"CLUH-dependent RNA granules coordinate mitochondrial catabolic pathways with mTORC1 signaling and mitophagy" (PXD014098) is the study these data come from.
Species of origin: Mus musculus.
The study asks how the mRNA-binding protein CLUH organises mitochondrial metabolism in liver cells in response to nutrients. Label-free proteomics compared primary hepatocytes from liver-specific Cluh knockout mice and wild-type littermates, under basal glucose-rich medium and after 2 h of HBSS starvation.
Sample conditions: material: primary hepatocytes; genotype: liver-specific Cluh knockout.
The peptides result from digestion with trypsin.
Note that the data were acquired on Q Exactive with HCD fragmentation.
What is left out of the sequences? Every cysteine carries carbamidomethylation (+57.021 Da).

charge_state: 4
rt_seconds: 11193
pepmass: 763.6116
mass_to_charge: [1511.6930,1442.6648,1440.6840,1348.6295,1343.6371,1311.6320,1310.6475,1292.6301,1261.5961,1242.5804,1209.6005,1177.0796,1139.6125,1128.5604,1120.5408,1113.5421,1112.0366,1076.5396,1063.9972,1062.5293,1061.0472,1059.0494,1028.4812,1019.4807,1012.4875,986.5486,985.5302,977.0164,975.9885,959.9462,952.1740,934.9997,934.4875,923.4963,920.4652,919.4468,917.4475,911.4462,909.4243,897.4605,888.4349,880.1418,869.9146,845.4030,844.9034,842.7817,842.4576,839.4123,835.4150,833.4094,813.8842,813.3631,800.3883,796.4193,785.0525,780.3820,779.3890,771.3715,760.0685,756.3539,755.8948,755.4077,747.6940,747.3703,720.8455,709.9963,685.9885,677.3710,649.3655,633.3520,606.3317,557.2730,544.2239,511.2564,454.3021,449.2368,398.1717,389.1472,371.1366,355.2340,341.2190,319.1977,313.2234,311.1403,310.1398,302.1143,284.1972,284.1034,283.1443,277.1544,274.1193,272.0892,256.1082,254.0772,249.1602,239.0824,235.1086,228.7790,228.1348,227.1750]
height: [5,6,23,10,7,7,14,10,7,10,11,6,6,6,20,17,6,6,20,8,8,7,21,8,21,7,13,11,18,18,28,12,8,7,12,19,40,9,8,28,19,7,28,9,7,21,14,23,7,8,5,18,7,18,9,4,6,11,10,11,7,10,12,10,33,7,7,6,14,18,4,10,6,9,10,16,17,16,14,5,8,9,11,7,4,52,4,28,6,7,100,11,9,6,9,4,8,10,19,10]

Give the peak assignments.
y5 = 633.3520, y6 +Y = 796.4193, y7 +T = 897.4605, y7++ = 449.2368, y8 +D = 1012.4875, y9 +T = 1113.5421, y9++ = 557.2730, y10 +E = 1242.5804, y11 +T = 1343.6371, y12 +P = 1440.6840, y12++ = 720.8455, y13++ +T = 771.3715, y14++ +F = 844.9034, y15++ +E = 909.4243, y16++ +T = 959.9462, y17++ +H = 1028.4812, y17+++ = 685.9885, y18++ +A = 1063.9972, y19++ +L = 1120.5408, y19+++ = 747.3703, y20++ +I = 1177.0796, y20+++ = 785.0525, y21+++ +Y = 839.4123, y22+++ +F = 888.4349, y23+++ +S = 917.4475, b2 +DW = 302.1143, b3 +S = 389.1472, y6-NH3 = 779.3890, y17-H2O++ = 1019.4807, y19-NH3++ = 1112.0366, b2-H2O = 284.1034, b3-H2O = 371.1366, a2 = 274.1193, internal IL = 227.1750, internal SF = 235.1086, internal YI-CO = 249.1602, internal YI = 277.1544, internal FY-CO = 283.1443, internal FY = 311.1403, internal SFY = 398.1717, internal SFYI = 511.2564, internal PTETD = 544.2239, y14++ iso1 = 845.4030

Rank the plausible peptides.
DWSFYILAHTEFTPTETDTYACRVK (0.99)